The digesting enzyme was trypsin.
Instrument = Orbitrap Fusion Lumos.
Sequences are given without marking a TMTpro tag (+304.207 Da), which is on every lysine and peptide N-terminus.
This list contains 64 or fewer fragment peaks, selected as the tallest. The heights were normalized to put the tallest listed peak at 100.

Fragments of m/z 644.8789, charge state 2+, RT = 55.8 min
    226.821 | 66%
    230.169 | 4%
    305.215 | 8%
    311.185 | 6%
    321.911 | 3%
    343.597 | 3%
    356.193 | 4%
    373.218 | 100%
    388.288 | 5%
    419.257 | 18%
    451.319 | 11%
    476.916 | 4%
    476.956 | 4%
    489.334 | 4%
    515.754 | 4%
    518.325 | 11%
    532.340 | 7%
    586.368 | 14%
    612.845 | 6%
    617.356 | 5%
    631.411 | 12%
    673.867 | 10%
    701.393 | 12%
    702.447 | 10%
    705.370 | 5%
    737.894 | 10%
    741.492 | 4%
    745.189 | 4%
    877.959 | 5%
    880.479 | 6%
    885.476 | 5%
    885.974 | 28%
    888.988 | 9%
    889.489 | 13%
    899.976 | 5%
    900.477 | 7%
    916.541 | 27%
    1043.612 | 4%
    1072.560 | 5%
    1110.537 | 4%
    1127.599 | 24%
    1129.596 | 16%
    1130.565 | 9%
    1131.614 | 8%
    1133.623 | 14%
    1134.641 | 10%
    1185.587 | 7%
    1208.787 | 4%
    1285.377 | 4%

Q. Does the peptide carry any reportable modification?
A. None.

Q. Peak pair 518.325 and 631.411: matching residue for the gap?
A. gap=113.086; residue=leucine or isoleucine (L/I); residue mass=113.084

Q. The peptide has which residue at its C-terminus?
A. R (arginine).

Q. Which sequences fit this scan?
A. NVLAVDPTR 95%

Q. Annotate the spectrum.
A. {"373.218": "y3 +PTR", "419.257": "b1 +N", "518.325": "b2 +V", "631.411": "b3 +L", "702.447": "b4 +A", "916.541": "b6 +VD", "356.193": "y3-17", "305.215": "tag ion"}

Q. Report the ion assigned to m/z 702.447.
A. m/z 702.447 is labelled b4, which refers to the first 4 residues (NVLA), charge 1+.

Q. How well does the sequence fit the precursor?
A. The calculated m/z comes out at 644.8808, for an error of -3.0 ppm.

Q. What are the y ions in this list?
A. y3.